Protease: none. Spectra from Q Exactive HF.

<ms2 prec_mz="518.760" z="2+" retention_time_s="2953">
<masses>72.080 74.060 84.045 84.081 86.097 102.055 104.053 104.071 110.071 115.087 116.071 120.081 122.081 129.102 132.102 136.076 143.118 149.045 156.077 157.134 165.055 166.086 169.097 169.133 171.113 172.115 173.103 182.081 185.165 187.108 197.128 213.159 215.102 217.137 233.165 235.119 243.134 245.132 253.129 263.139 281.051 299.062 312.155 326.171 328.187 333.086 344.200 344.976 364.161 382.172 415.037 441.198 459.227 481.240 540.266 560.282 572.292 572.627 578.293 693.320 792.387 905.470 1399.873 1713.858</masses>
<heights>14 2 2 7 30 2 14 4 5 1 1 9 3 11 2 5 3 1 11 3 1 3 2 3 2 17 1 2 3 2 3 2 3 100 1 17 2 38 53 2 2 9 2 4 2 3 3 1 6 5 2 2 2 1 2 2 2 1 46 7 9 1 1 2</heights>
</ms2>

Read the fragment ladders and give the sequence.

The neutral mass calculated from the precursor m/z 518.760 and charge 2+ is 1035.505 Da.

y series, C-terminal residue first, counted from water plus a proton (19.018):
y1 156.077: +137.059 = H
y2 253.129: +97.052 = P
y3 382.172: +129.043 = E
y4 481.240: +99.068 = V
y5 578.293: +97.053 = P
y6 693.320: +115.027 = D
y7 792.387: +99.067 = V
y8 905.470: +113.083 = L/I
Subtracting the last y ion from MH+: 131.04 = M

b series, N-terminal end first, starting from the mass of a proton (1.007):
b2 245.132: +244.125 = a gap that may be F + P, or L/I + M (this step gives no order)
b3 344.200: +99.068 = V
b4 459.227: +115.027 = D

Match = MIVDPVEPH, mass (calc.) = 1035.506 Da. These steps cannot tell L from I.

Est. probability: 99%
Peak annotations: 156.077 (y(1)); 253.129 (y(2)); 382.172 (y(3)); 481.240 (y(4)); 578.293 (y(5)); 693.320 (y(6)); 792.387 (y(7)); 905.470 (y(8)); 245.132 (b(2)); 344.200 (b(3)); 459.227 (b(4)); 235.119 (y(2)-H2O); 364.161 (y(3)-H2O); 560.282 (y(5)-H2O); 217.137 (a(2)); 169.133 (internal-PV-CO); 185.165 (internal-IV-CO); 187.108 (internal-VD-CO); 197.128 (internal-PV); 213.159 (internal-IV); 215.102 (internal-VD); 312.155 (internal-VDP); 326.171 (internal-PVE); 328.187 (internal-IVD); 441.198 (internal-DPVE); 72.080 (imm(V)); 84.045 (imm(E-H2O)); 86.097 (imm(L/I)); 102.055 (imm(E)); 104.053 (imm(M)); 110.071 (imm(H))